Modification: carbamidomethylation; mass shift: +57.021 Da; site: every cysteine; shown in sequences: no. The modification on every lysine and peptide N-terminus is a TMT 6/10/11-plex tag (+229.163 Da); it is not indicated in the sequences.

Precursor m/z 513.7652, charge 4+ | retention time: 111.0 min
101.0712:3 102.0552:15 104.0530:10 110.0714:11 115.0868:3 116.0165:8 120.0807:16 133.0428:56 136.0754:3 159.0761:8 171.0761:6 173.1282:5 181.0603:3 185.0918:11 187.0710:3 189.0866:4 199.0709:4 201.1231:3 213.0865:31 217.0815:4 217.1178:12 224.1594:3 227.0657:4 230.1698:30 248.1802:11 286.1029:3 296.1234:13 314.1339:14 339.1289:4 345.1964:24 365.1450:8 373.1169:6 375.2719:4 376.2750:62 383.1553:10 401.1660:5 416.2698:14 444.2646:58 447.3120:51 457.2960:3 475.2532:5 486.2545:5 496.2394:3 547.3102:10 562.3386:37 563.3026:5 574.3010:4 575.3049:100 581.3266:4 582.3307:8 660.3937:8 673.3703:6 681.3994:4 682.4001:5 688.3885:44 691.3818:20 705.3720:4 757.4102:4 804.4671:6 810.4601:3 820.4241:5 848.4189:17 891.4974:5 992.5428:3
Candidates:
1) DVMICPDTSLEDAK 99%
Mods: only the fixed ones; Calculated monoisotopic mass: 2051.0321 Da; Cleavages seen: 12 of 13; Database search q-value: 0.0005; Neutral mass: 2051.032 Da; Order not fixed by the main ion series: P6-D7
Annotated peaks:
| m/z | ion |
|---|---|
| 102.0552 | E immonium |
| 104.0530 | M immonium |
| 133.0428 | C(cam) immonium |
| 159.0761 | int. DA-CO |
| 171.0761 | int. TS-H2O |
| 173.1282 | int. SL-CO |
| 185.0918 | int. PD-CO |
| 187.0710 | int. DA |
| 189.0866 | int. TS |
| 199.0709 | int. DT-H2O |
| 201.1231 | int. SL |
| 213.0865 | int. PD |
| 217.0815 | int. DT |
| 224.1594 | y2^2+ |
| 230.1698 | cleaved tag |
| 296.1234 | int. PDT-H2O |
| 314.1339 | int. PDT |
| 345.1964 | b1 |
| 373.1169 | int. CPD |
| 376.2750 | y1 |
| 401.1660 | int. PDTS |
| 416.2698 | a2 |
| 444.2646 | b2 |
| 447.3120 | y2 |
| 547.3102 | a3 |
| 562.3386 | y3 |
| 575.3049 | b3 |
| 660.3937 | a4 |
| 673.3703 | y4-H2O |
| 688.3885 | b4 |
| 691.3818 | y4 |
| 804.4671 | y5 |
| 820.4241 | a5 |
| 848.4189 | b5 |
| 891.4974 | y6 |
| 992.5428 | y7 |

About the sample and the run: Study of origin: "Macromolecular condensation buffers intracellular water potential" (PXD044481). Material from Mus musculus was analysed. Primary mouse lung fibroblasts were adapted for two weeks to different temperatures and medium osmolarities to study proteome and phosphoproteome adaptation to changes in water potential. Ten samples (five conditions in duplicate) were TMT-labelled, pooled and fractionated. Sample conditions: material: primary lung fibroblasts; tmt channels: control, hypoosmotic, hyperosmotic, low temperature, high temperature (duplicates) mixed in one run. Digestion protease: trypsin. Recorded with HCD fragmentation (instrument: Q Exactive).